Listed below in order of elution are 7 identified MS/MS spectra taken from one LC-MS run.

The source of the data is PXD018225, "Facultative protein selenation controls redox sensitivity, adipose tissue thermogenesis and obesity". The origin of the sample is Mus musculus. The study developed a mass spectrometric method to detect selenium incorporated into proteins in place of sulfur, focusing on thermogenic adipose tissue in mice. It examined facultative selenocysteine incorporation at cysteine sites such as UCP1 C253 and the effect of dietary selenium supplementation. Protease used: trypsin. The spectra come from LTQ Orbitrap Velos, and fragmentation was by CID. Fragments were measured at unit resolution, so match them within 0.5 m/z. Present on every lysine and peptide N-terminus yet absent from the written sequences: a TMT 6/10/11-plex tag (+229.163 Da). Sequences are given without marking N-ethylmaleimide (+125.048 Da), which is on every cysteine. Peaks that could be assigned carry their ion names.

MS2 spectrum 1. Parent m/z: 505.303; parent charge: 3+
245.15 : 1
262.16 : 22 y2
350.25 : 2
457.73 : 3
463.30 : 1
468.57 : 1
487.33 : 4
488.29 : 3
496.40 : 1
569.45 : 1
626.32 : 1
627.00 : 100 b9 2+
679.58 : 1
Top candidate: LSLRPELVDSR
Match confidence: strong
PTMs: only the fixed ones | Chemical formula: C63[13C]4H117N18[15N]O20 | Bond coverage: 1 of 10 | Protein: Solute carrier family 25 member 44 (Slc25a44, Q8BGF9) | Taxon: Mus musculus

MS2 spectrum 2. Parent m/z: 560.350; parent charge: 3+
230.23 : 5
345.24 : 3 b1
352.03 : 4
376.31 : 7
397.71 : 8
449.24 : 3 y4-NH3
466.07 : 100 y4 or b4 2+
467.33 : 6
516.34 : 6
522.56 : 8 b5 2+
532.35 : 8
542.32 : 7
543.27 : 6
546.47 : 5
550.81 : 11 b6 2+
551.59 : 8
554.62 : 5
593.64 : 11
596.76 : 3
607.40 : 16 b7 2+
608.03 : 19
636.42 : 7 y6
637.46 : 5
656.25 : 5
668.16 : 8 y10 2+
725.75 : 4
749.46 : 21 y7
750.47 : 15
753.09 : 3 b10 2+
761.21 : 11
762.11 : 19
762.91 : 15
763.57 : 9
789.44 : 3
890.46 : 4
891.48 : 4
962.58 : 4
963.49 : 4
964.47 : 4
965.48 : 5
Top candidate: DKIDIGLPPPR
Match confidence: very strong
PTMs: only the fixed ones | Chemical formula: C71[13C]8H133N17[15N]2O20 | Bond coverage: 6 of 10 | Protein: Large ribosomal subunit protein mL38 (Mrpl38, Q8K2M0) | Taxon: Mus musculus

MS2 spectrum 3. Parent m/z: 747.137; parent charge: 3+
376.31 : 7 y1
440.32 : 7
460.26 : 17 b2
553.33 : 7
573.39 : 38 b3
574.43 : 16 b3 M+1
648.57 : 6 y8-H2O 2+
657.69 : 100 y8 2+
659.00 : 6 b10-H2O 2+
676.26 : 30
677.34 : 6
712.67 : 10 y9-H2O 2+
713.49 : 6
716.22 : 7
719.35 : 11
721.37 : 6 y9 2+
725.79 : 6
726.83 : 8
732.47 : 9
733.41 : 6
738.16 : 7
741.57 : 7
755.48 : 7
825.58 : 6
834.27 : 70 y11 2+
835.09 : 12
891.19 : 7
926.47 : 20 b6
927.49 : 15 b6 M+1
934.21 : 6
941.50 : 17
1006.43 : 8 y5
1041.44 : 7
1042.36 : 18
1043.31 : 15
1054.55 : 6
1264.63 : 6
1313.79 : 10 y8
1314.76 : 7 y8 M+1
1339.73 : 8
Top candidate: MVIPQQPPLTATKK
Match confidence: very strong
PTMs: only the fixed ones | Chemical formula: C94[13C]12H182N21[15N]3O25S | Bond coverage: 6 of 13 | Protein: Lipoma-preferred partner homolog (Lpp, Q8BFW7) | Taxon: Mus musculus

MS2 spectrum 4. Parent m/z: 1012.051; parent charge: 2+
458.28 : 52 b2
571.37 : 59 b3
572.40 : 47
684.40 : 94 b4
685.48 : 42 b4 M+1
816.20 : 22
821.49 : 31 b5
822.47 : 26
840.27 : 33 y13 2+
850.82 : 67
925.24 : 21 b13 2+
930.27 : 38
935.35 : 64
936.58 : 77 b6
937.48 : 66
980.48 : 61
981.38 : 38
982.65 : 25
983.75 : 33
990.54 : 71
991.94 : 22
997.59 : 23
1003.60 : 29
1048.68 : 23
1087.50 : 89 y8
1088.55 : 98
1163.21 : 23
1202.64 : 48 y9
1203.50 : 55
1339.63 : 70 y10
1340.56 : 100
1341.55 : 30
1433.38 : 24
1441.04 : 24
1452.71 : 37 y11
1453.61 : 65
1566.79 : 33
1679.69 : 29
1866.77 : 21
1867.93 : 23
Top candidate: DLLLHDQCQITTLR
Match confidence: very strong
PTMs: only the fixed ones | Chemical formula: C85[13C]4H148N23[15N]O27S | Bond coverage: 7 of 13 | Protein: NLR family member X1 (Nlrx1, Q3TL44) | Taxon: Mus musculus

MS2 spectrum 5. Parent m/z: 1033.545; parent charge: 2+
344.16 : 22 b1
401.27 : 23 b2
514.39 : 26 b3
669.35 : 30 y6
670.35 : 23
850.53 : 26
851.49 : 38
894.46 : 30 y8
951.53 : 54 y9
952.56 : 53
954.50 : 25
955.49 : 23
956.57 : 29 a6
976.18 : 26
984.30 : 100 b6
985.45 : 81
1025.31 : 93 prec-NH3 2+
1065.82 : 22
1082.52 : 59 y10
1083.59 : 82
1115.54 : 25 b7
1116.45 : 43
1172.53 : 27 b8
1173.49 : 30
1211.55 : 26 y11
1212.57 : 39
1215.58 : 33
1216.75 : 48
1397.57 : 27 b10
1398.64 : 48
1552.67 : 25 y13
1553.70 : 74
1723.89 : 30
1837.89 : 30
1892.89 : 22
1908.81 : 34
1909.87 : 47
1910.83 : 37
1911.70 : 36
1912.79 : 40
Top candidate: NGICLEMGPQPQGVLR
Match confidence: very strong
PTMs: only the fixed ones | Chemical formula: C86[13C]4H149N24[15N]O26S2 | Bond coverage: 8 of 15 | Protein: N-acyl-aromatic-L-amino acid amidohydrolase (carboxylate-forming) (Acy3, Q91XE4) | Taxon: Mus musculus

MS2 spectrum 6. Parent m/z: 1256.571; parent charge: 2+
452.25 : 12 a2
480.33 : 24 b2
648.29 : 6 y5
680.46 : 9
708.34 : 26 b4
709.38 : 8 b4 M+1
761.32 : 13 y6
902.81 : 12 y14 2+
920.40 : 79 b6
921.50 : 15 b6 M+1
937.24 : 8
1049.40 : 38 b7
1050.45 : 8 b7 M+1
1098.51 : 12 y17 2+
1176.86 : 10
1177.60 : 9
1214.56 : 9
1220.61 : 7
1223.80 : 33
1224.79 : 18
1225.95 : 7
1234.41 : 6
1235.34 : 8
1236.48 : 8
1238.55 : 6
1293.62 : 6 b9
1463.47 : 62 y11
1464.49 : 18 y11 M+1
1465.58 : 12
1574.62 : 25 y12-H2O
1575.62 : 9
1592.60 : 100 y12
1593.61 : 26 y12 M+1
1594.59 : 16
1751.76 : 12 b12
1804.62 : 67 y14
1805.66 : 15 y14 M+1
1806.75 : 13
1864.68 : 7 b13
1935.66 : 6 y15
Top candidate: SYPMPDEPFCTELSEEQR
Match confidence: very strong
PTMs: only the fixed ones | Chemical formula: C106[13C]4H163N24[15N]O38S2 | Bond coverage: 9 of 17 | Protein: Cytochrome c oxidase subunit 4 isoform 2, mitochondrial (Cox4i2, Q91W29) | Taxon: Mus musculus

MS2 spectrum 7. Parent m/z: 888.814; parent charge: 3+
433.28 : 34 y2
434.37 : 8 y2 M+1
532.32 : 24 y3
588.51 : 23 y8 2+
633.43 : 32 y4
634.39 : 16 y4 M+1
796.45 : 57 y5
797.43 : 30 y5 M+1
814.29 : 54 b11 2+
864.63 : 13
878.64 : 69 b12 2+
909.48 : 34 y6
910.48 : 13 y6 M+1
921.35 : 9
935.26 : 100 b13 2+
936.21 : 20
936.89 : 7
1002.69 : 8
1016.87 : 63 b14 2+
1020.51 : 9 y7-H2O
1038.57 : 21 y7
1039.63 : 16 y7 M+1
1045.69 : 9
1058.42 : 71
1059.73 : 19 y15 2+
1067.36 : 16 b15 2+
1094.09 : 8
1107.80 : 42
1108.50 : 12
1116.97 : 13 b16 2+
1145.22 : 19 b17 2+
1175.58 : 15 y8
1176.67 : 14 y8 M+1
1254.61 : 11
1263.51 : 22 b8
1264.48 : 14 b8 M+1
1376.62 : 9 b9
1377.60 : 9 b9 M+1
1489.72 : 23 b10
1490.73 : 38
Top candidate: FGIICMEDLIHEIYTVGK
Match confidence: very strong
PTMs: only the fixed ones | Chemical formula: C117[13C]8H196N24[15N]2O33S2 | Bond coverage: 11 of 17 | Protein: Large ribosomal subunit protein uL30 (Rpl7, P14148) | Taxon: Mus musculus